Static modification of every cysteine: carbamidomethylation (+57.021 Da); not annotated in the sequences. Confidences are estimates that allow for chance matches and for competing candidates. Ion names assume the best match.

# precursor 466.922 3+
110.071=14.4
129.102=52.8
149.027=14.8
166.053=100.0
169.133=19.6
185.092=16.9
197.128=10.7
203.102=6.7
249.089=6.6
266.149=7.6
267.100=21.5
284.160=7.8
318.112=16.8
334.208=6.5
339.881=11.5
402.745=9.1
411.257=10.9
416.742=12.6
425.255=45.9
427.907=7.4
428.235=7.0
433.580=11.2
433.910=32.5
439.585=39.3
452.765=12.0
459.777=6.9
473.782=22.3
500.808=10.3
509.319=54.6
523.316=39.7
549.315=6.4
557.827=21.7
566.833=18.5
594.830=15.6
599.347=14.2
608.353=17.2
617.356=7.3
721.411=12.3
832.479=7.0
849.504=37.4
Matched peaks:
* 166.05 = y1
* 425.26 = b7++
* 523.32 = b9++
* 849.50 = b7
* 473.78 = b8++
* 557.83 = b10-H2O++
* 267.10 = y2
* 169.13 = internal PV-CO
* 566.83 = b10++
* 608.35 = b11-H2O++
* 110.07 = imm. H
* 416.74 = b7-NH3++
* 197.13 = internal PV
* 284.16 = internal PVS
* 266.15 = internal PVS-H2O
* 617.36 = b11++
* 832.48 = b7-NH3
* 203.10 = y2-CH4SO
* 249.09 = y2-H2O
Possible peptides: {"KNLSRIHPVSTM[+15.9949]": 0.90}
Formula: C59H103N19O18S
Calculated mass: 1397.7449 Da
Source protein: L-lactate dehydrogenase B chain (LDHB, P07195)
Measured neutral mass: 1397.744 Da
Cleavage: one end was not made by the enzyme
Residues whose order the peaks leave open: K1-H7

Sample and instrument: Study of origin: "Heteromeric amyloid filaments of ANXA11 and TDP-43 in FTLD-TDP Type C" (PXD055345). Organism of origin: Homo sapiens. The sample: material: prefrontal cortex, sarkosyl-insoluble filament extract; clinical group: FTLD-TDP type C; extract: sarkosyl-insoluble, chymotrypsin digest; fraction: 4. Protein digestion was performed with chymotrypsin. The spectra come from Q Exactive Plus, and fragmentation was by HCD.